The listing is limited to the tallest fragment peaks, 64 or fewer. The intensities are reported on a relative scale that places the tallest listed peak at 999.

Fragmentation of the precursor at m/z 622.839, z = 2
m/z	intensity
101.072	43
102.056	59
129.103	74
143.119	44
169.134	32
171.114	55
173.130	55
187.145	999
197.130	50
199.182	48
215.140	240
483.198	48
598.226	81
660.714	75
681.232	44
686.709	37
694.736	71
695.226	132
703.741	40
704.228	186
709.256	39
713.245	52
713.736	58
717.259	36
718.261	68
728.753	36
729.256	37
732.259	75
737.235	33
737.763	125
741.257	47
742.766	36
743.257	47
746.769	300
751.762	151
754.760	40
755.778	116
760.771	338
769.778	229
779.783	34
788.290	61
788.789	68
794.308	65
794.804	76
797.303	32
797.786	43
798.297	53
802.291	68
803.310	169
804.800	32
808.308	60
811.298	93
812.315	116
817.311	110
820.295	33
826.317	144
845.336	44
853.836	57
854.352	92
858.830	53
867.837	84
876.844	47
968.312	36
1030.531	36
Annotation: 1030.531 -> y8; 215.140 -> b2; 129.103 -> y1-H2O; 197.130 -> b2-H2O; 187.145 -> a2; 101.072 -> Q immonium; 102.056 -> E immonium
ID: TIENNVWLQK
Posterior probability: 0.60
Competing matches: something unlisted (0.40)

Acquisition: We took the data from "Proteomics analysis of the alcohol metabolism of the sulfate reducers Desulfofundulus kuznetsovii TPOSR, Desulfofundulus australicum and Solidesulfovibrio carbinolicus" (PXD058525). Mid-exponential cells pelleted, sonicated, reduced (DTT), urea-denatured, acrylamide-alkylated, protein aggregation capture on magnetic beads, on-bead trypsin digestion, C8 cleanup; label-free nLC-MS/MS on Orbitrap Exploris 480. The sample: material: cells; genotype: wild type; treatment: electron donor: methanol; dose: 20 mM; medium: sulfate basal medium with cobalt and vitamin B12; time: mid-exponential phase. For digestion, trypsin was used. Instrument: Orbitrap Exploris 480, HCD.